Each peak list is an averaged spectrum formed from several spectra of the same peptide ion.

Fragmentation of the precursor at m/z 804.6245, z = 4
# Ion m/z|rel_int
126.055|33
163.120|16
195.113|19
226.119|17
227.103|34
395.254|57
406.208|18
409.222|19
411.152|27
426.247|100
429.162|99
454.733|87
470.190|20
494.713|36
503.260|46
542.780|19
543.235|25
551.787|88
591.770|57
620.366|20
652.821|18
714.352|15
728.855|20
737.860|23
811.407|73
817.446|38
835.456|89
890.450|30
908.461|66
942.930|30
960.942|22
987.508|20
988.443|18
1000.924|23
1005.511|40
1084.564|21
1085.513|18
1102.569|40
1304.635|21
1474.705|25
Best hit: (itraq4)-IHPQSQPQEDTS(ph)PESDIPPPPNSSPPGR
Confidence in the match: 75%
Competing matches: (itraq4)-IHPQSQPQEDT(ph)SPESDIPPPPNSSPPGR (10%); (itraq4)-IHPQSQPQEDTSPES(ph)DIPPPPNSSPPGR (5%)
Localization is not certain.
Annotated peaks, assuming the first: y4 (426.247), y7 +NSS (714.352), y8 +P (811.407), y8++ (406.208), y9 +P (908.461), y9++ (454.733), y10 +P (1005.511), y10++ (503.260), y11 +P (1102.569), y11++ (551.787), b2 +(itraq4)-IH (395.254), b4 +PQ (620.366), b6 +SQ (835.456), b10 (1304.635), b10++ (652.821), b16++ (1000.924), y4-NH3 (409.222), y9-H2O (890.450), y10-H2O (987.508), y11-H2O (1084.564), y11-H2O++ (542.780), b6-H2O (817.446), b12-H3PO4 (1474.705), b12-H3PO4++ (737.860), internal PP (195.113), internal PQ (226.119), internal PE (227.103), internal PESD (429.162), internal PQED (470.190)

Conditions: Source organism: Mus musculus. Fragmentation: HCD.